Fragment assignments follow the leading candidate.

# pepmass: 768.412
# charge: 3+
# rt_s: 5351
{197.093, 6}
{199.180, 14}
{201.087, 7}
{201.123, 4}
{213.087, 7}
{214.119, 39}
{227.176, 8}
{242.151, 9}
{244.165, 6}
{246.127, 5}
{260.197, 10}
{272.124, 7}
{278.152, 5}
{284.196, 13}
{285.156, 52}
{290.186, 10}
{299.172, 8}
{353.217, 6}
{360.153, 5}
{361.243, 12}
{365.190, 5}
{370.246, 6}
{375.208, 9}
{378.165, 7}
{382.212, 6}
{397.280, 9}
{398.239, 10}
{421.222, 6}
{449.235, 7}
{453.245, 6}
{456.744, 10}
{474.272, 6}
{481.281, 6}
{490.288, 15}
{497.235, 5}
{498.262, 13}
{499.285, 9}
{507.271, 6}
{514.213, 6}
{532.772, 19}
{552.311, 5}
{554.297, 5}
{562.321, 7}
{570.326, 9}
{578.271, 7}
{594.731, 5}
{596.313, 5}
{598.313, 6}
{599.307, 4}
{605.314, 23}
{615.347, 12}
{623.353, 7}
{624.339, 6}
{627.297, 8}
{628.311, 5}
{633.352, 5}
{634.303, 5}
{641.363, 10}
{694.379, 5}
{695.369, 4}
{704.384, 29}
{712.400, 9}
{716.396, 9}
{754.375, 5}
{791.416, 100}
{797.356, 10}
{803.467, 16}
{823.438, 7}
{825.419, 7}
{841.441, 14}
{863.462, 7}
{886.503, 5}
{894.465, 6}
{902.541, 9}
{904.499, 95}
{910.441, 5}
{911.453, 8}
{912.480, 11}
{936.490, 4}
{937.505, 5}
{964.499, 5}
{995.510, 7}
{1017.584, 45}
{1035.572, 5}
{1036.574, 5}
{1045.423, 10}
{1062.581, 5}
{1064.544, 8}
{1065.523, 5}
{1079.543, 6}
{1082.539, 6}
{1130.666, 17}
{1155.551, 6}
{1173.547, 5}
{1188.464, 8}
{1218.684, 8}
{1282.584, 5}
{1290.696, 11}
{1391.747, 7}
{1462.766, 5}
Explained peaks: 260.197 y2; 361.243 y3; 490.288 y4; 605.314 y5; 704.384 y6; 791.416 y7; 904.499 y8; 1017.584 y9; 1130.666 y10; 1290.696 y11; 1391.747 y12; 214.119 b2; 285.156 b3; 398.239 b4; 499.285 b5; 570.326 b6; 641.363 b7; 712.400 b8; 841.441 b9; 912.480 b10; 197.093 b2-NH3; 481.281 b5-H2O; 552.311 b6-H2O; 623.353 b7-H2O; 624.339 b7-NH3; 695.369 b8-NH3; 823.438 b9-H2O; 894.465 b10-H2O; 995.510 b11-H2O; 1155.551 b12-H2O; 370.246 a4; 199.180 int. LI-CO; 201.087 int. AE; 201.123 int. LS; 227.176 int. LI; 272.124 int. AAE; 299.172 int. NAL
Interpretation: VNALTAAAEATC(cam)LILSVDETIK - confident
Intensity explained: 59% | Bonds covered: 19 of 21 | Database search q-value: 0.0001 | From protein: T-complex protein 1 subunit eta (PSYICH_LOCUS4413, A0A9P0CRP6) | Protein positions: 500-521 | Protein's organism: Psylliodes chrysocephalus | Measured neutral mass: 2302.214 Da

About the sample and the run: The sample material stems from Psylliodes chrysocephalus. Experimental condition: material: whole body, adult females (pool of 4). The protein sample was treated with trypsin for digestion. The measurements used Q Exactive as the mass spectrometer and HCD for fragmentation.